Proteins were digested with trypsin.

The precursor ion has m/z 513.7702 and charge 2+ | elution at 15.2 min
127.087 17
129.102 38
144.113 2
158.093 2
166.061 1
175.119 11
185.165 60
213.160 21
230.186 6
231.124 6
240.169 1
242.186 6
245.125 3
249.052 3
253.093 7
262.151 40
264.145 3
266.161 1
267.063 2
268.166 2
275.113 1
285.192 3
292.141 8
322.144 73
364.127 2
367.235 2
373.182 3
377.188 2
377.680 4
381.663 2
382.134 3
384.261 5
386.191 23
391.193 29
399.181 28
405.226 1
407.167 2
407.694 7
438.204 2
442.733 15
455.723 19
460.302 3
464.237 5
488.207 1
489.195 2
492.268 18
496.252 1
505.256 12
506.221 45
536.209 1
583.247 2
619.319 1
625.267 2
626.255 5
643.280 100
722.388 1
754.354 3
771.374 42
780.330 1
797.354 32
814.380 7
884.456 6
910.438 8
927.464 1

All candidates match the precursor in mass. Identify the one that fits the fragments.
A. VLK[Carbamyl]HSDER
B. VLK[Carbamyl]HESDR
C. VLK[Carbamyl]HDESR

Choice C, VLK[Carbamyl]HDESR.

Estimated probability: 90%
Peak assignments:
| m/z | ion |
|---|---|
| 158.093 | y1-NH3 |
| 175.119 | y1 |
| 185.165 | a2 |
| 213.160 | b2 |
| 245.125 | y2-NH3 |
| 253.093 | internal-HD |
| 262.151 | y2 |
| 285.192 | internal-LK[Carbamyl] |
| 322.144 | y5++ |
| 364.127 | internal-HDE-H2O |
| 367.235 | b3-NH3 |
| 373.182 | y3-H2O |
| 382.134 | internal-HDE |
| 384.261 | b3 |
| 391.193 | y3 |
| 399.181 | y6-NH3++ |
| 407.694 | y6++ |
| 455.723 | y7-NH3++ |
| 464.237 | y7++ |
| 488.207 | y4-H2O |
| 489.195 | y4-NH3 |
| 505.256 | precursor-NH3++ |
| 506.221 | y4 |
| 619.319 | b5-NH3 |
| 625.267 | y5-H2O |
| 626.255 | y5-NH3 |
| 643.280 | y5 |
| 797.354 | y6-NH3 |
| 814.380 | y6 |
| 910.438 | y7-NH3 |
| 927.464 | y7 |